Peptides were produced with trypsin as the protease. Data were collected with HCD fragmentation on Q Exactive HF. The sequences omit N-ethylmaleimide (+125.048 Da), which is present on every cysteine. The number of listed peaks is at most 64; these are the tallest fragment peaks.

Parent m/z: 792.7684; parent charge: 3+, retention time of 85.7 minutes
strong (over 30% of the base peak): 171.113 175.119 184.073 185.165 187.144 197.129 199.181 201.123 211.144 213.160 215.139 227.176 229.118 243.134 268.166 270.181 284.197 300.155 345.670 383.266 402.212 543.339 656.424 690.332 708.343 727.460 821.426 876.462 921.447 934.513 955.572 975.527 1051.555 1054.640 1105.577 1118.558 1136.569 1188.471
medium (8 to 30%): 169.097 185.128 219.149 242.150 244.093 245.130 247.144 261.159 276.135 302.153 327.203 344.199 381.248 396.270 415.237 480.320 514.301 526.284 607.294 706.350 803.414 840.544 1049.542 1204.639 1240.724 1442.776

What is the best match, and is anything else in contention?
HNAVNATLIDSWVDIAIFQLK[Label:13C(6)15N(2)] (confidence 99%)

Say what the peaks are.
int. DIA at 300.16, b(7)-H2O²⁺ at 345.67, y(3) at 396.27, b(8)-H2O²⁺ at 402.21, y(4) at 543.34, b(6) at 607.29, y(5) at 656.42, b(7)-H2O at 690.33, b(7) at 708.34, y(6) at 727.46, b(8)-H2O at 803.41, b(8) at 821.43, y(7) at 840.54, b(9) at 934.51, y(8) at 955.57, b(10) at 1049.54, y(9) at 1054.64, b(11)-H2O at 1118.56, b(11) at 1136.57, y(10) at 1240.72, y(12) at 1442.78

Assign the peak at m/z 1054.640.
Peak m/z 1054.640 -> y(9): the last 9 residues (VDIAIFQLK), charge 1+.